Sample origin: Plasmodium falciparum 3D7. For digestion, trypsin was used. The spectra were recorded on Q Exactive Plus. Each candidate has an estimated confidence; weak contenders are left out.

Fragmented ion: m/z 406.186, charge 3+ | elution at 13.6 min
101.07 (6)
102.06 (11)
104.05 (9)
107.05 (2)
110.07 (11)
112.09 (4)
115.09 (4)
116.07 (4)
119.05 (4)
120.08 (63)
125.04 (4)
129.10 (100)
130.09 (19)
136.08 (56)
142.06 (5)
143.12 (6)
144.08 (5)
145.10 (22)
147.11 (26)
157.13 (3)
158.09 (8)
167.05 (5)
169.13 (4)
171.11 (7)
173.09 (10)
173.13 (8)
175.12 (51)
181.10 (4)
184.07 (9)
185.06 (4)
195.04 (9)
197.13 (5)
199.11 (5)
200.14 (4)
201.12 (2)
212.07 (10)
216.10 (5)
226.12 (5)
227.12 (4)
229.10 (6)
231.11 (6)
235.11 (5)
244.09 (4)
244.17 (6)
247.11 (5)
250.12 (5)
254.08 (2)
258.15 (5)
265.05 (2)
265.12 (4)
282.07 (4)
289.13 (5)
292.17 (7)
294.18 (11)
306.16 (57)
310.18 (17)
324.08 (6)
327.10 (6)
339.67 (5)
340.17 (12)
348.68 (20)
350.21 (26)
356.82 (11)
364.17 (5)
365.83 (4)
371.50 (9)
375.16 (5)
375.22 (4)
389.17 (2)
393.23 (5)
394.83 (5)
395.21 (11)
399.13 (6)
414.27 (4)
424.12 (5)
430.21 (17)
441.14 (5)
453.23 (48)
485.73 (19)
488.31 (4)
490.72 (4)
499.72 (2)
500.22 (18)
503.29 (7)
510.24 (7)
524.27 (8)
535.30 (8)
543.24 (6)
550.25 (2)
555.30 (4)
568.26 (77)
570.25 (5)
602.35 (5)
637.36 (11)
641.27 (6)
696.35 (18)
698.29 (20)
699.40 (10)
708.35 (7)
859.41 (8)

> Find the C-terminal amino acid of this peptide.
R = arginine.

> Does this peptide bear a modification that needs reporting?
Nope.

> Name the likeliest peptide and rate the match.
#1 NNEYKDFMR - firm

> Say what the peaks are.
102.06 (imm(E)); 104.05 (imm(M)); 112.09 (imm(R-NH3)); 120.08 (imm(F)); 136.08 (imm(Y)); 158.09 (y1-NH3); 175.12 (y1); 212.07 (b2-NH3); 216.10 (internal-NE-CO); 227.12 (y3²⁺); 229.10 (b2); 244.09 (internal-NE); 289.13 (y2-NH3); 292.17 (internal-YK); 306.16 (y2); 339.67 (y5-H2O²⁺); 340.17 (y5-NH3²⁺); 348.68 (y5²⁺); 430.21 (y6²⁺); 453.23 (y3); 485.73 (y7-H2O²⁺); 543.24 (y8-NH3²⁺); 550.25 (y4-H2O); 568.26 (y4); 696.35 (y5); 859.41 (y6)

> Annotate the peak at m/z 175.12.
You are looking at y1 at m/z 175.12, which corresponds to the last residue (R), charge 1+.

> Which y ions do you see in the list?
y1, y2, y3, y4, y5 and y6.

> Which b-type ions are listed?
b2.